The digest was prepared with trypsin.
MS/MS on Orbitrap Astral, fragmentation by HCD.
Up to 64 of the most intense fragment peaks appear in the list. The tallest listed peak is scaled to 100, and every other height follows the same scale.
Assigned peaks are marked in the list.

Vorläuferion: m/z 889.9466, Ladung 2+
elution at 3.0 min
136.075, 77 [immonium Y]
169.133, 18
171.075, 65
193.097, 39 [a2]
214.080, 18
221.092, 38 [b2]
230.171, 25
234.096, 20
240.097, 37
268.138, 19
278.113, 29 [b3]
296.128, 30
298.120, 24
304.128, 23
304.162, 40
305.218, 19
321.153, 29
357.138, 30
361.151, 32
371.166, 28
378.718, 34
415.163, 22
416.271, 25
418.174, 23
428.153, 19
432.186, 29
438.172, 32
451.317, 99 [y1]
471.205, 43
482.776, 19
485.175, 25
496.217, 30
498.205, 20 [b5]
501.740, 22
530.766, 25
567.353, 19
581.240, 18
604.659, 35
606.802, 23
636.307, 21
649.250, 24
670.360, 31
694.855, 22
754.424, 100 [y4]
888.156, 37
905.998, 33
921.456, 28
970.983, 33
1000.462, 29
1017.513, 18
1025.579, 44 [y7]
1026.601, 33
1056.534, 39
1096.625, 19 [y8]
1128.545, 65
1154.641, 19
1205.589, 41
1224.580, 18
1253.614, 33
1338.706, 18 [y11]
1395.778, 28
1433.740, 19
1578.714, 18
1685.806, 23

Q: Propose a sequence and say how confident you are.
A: GYGYGQGAGTLSTDK[TMTpro] [almost certain]

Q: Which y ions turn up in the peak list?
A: y1, y4, y7, y8 and y11.